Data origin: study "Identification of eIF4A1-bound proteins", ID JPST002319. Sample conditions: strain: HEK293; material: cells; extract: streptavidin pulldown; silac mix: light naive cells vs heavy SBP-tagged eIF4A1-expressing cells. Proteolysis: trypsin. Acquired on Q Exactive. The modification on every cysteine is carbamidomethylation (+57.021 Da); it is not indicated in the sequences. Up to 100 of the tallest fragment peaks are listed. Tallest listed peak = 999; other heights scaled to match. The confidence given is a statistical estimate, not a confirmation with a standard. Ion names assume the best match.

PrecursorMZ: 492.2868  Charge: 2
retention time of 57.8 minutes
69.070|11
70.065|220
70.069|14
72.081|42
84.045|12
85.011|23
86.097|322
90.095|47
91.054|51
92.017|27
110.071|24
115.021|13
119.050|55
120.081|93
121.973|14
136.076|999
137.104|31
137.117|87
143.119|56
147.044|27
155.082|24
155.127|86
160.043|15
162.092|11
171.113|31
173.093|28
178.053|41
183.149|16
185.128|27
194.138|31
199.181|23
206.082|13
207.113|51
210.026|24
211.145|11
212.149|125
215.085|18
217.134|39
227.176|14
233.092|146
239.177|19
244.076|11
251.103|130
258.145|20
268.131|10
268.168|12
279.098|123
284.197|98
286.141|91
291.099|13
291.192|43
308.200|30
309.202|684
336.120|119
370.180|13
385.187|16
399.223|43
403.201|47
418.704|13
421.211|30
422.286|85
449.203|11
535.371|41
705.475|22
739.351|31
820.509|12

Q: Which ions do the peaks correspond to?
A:
ion	m/z
P immonium	70.065
L/I immonium	86.097
Y immonium	136.076
y1-H2O	137.117
int GI-CO	143.119
int PG	155.082
y1	155.127
int GI	171.113
int LP-CO	183.149
y2-H2O	194.138
int II-CO	199.181
int LP	211.145
y2	212.149
int II	227.176
a2	251.103
int LPG	268.168
b2	279.098
int GII	284.197
int DGI	286.141
y3-H2O	291.192
y3	309.202
b3	336.120
int DGII	399.223
a4	421.211
y4	422.286
b4	449.203
y5	535.371
y7	705.475
y8	820.509

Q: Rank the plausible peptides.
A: YDGIILPGK[+8.0142] - 99%